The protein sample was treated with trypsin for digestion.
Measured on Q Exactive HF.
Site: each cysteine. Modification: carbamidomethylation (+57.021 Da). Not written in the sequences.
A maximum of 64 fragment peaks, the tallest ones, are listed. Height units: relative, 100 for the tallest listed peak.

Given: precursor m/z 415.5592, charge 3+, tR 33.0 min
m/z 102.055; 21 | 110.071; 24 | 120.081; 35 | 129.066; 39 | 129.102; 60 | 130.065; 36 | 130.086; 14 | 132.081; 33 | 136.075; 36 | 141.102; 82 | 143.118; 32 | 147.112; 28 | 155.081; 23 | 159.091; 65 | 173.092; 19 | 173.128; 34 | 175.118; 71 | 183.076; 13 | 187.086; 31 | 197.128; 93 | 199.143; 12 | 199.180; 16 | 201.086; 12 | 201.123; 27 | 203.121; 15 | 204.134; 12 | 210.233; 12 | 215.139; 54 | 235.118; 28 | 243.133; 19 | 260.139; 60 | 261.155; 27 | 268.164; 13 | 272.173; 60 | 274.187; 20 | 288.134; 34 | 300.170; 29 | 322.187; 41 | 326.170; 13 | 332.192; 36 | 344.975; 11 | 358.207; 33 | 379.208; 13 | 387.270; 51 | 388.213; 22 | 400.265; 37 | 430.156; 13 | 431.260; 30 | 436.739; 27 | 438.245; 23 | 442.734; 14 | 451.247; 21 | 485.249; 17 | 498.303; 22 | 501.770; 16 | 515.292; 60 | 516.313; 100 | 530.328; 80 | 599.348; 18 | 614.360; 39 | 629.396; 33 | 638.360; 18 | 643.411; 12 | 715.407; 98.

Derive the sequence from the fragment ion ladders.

In neutral form, the 3+ precursor at m/z 415.5592 has a mass of 1243.656 Da.

y series read C-terminus first; origin at water plus a proton (19.018):
y1 175.118: +156.100 = R
y2 272.173: +97.055 = P
y3 400.265: +128.092 = K
y4 515.292: +115.027 = D
y5 614.360: +99.068 = V
y6 715.407: +101.047 = T
Last y ion to whole peptide (MH+): 529.26 = an open gap

Together the steps give [529.26]TVDKPR, with each open stretch written as its mass.

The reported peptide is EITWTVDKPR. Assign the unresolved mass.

Gap 529.26 -> EITW (529.254)
Peptide mass: 1243.656 Da (calculated).

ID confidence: confident
Annotation:
a1	102.055
imm(W)	159.091
y1	175.118
a2	215.139
b2	243.133
y2	272.173
b3-H2O	326.170
y6++	358.207
y3	400.265
y7-NH3++	442.734
y7++	451.247
y8++	501.770
y4	515.292
y5	614.360
y6	715.407